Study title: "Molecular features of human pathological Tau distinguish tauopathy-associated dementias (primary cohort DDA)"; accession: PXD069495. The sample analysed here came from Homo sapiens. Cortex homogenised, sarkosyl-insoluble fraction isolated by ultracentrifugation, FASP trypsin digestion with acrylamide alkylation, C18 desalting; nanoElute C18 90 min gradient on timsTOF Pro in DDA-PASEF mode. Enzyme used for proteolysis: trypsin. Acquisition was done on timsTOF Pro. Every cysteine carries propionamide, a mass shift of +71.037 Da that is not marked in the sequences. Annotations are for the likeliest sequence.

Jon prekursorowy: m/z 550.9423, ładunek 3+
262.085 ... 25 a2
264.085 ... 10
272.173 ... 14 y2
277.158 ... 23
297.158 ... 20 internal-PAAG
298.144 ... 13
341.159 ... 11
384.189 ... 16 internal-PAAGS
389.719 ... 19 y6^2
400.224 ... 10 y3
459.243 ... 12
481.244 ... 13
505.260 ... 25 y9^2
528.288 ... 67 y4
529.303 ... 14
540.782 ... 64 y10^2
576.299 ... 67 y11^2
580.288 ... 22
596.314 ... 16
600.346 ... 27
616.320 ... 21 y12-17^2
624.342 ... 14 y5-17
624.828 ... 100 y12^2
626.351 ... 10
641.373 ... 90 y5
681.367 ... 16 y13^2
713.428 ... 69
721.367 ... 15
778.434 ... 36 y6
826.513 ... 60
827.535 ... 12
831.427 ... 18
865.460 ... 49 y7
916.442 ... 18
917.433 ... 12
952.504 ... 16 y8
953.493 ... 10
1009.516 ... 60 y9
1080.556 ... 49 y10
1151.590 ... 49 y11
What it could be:
  DCLPAAGSSHLQQPR [firm, 99%]
Calculated mass: 1649.7944 Da
Error: +6.5 ppm
Matched intensity: 68%
Bonds covered: 12 of 14
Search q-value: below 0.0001
From protein: Inositol-trisphosphate 3-kinase A (ITPKA, P23677)
Position in protein: 104-118
Observed mass: 1649.805 Da
Order not fixed by the main ion series: D1-C2, P14-R15